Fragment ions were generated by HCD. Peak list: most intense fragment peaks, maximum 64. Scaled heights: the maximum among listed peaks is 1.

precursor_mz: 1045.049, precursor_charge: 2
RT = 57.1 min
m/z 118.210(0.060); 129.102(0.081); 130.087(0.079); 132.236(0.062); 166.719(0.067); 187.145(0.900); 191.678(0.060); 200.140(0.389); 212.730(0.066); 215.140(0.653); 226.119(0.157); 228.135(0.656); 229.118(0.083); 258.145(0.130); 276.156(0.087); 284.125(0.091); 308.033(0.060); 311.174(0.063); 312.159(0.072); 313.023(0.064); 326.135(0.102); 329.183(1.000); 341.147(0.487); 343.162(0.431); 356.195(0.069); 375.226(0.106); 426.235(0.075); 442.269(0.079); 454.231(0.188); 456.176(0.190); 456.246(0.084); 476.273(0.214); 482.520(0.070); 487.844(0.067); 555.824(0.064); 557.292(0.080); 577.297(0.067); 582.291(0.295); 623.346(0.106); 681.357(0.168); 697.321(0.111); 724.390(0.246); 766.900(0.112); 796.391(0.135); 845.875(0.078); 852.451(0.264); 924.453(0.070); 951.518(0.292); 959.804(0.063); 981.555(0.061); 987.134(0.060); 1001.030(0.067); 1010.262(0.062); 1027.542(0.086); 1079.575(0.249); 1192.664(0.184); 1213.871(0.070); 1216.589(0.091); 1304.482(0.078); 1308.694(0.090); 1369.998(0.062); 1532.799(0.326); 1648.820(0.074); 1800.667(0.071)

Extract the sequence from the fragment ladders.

Charge 2+ and m/z 1045.049 put the neutral mass of the precursor at 2088.083 Da.

y ions: C-terminus first, starting mass water plus a proton (19.018):
y2 276.156: +257.138 = a gap that could be E + K, or R + T
y3 375.226: +99.070 = V
y4 476.273: +101.047 = T
y5 623.346: +147.073 = F
y6 724.390: +101.044 = T
y7 852.451: +128.061 = Q
y8 951.518: +99.067 = V
y9 1079.575: +128.057 = Q
y10 1192.664: +113.089 = L/I
y? 1532.799: +340.135 = a gap, not read here
Last y -> MH+ (whole peptide): 556.29 = a gap, not read here

b series, reading in from the N-terminus, initial value a proton (1.007):
b2 215.140: +214.133 = a gap that could be L/I + T
b3 329.183: +114.043 = N
b4 442.269: +113.086 = L/I
b5 557.292: +115.023 = D

From these steps alone: (214.133 Da)NLD(340.135 Da)LQVQTFTV(257.138 Da). Each L may be isoleucine.

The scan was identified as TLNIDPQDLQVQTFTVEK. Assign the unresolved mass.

Gap 214.133 -> TL (214.132)
Gap 340.135 -> PQD (340.138)
Gap 257.138 -> EK (257.138)
Total: 2088.074 Da calculated, 2088.083 Da from the precursor.

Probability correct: 99%
Peak labels:
129.10	y1-H2O
130.09	y1-NH3
187.15	a2
200.14	int LN-CO
215.14	b2
226.12	int PQ
228.14	int LN
229.12	int ID
258.15	y2-H2O
276.16	y2
311.17	b3-H2O
312.16	b3-NH3
329.18	b3
341.15	int DPQ
343.16	int NID
356.20	int QVQ
375.23	y3
442.27	b4
454.23	int IDPQ
456.18	int DPQD
456.25	int LNID
476.27	y4
557.29	b5
582.29	int PQDLQ
623.35	y5
681.36	int PQDLQV
724.39	y6
766.90	y13²⁺
852.45	y7
951.52	y8
1079.58	y9
1192.66	y10
1532.80	y13